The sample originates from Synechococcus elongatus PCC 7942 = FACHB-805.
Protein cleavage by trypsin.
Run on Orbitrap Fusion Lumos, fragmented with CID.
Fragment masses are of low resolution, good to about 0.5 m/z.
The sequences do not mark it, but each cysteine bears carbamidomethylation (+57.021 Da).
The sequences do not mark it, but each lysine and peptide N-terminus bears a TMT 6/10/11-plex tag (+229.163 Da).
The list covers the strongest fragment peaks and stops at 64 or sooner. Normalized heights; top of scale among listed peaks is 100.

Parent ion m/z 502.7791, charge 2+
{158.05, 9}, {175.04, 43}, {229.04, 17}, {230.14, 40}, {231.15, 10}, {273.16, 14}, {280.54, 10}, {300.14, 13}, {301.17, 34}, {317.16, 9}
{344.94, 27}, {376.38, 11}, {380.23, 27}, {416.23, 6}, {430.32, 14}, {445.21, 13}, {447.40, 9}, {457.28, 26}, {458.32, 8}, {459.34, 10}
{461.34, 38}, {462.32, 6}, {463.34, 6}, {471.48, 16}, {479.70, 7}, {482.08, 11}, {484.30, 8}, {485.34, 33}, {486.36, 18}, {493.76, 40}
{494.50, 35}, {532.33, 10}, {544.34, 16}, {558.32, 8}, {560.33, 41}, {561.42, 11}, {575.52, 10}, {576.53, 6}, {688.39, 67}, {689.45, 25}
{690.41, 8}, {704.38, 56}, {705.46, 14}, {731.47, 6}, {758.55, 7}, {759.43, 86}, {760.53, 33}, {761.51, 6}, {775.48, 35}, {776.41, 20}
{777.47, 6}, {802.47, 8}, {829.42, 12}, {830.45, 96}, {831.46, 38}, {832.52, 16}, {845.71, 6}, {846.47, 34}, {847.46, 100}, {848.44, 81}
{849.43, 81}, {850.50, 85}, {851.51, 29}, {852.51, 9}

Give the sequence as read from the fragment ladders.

The precursor at m/z 502.7791, charge 2+, has a neutral mass of 1003.544 Da.

y ions: C-terminus first, starting mass water plus a proton (19.018):
y1 175.04: +156.02 = R
y3 317.16: +142.12 = maybe A + A
y4 445.21: +128.05 = Q
y5 544.34: +99.13 = V
y6 704.38: +160.04 = C(+57.02)
Delta mass, final y ion to intact peptide (MH+): 300.17 = A with the terminal +229.16

b ladder, read from the N-terminal end, beginning with a proton (1.007):
b1 301.17: +300.16 = A with the terminal +229.16
b2 461.34: +160.17 = C(+57.02)
b3 560.33: +98.99 = V
b4 688.39: +128.06 = Q
b5 759.43: +71.04 = A
b6 830.45: +71.02 = A
Delta (MH+ - H2O - last b): 156.09 = R

Matched peptide: ACVQAAR. Calculated mass: 1003.544 Da.

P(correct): 99%
Peak annotations:
175.04,y1
273.16,a1 or y5 2+
300.14,y3-NH3
301.17,b1
317.16,y3
445.21,y4
461.34,b2
462.32,b2 isotope
493.76,p-H2O 2+
532.33,a3
544.34,y5
560.33,b3
561.42,b3 isotope
688.39,b4
689.45,b4 isotope
704.38,y6
705.46,y6 isotope
731.47,a5
759.43,b5
760.53,b5 isotope
802.47,a6
830.45,b6
831.46,b6 isotope